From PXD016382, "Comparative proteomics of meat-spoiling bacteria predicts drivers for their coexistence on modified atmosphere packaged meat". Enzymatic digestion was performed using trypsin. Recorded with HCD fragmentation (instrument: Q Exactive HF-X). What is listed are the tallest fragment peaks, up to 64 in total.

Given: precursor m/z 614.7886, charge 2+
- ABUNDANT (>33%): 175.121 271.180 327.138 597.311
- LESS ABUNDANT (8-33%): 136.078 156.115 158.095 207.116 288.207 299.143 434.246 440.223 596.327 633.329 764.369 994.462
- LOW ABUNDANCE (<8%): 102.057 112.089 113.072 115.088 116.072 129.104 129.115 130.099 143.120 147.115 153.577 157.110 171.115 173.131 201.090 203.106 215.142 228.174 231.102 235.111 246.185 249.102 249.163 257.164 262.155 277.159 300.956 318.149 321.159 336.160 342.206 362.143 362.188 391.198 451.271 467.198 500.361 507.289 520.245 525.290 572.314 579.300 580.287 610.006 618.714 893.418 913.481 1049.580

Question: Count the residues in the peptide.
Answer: 10 residues in total.

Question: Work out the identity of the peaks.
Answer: 175.121: y1 | 262.155: y2 | 391.198: y3 | 520.245: y4 | 633.329: y5 | 764.369: y6 | 893.418: y7 | 994.462: y8 | 235.111: b2 | 336.160: b3 | 157.110: y1-H2O | 158.095: y1-NH3 | 318.149: b3-H2O | 207.116: a2 | 362.143: int TEM | 102.057: E immonium | 112.089: R-NH3 immonium | 129.115: R immonium | 136.078: Y immonium

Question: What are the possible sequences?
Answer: AYTEMLEESR (prob. 99%)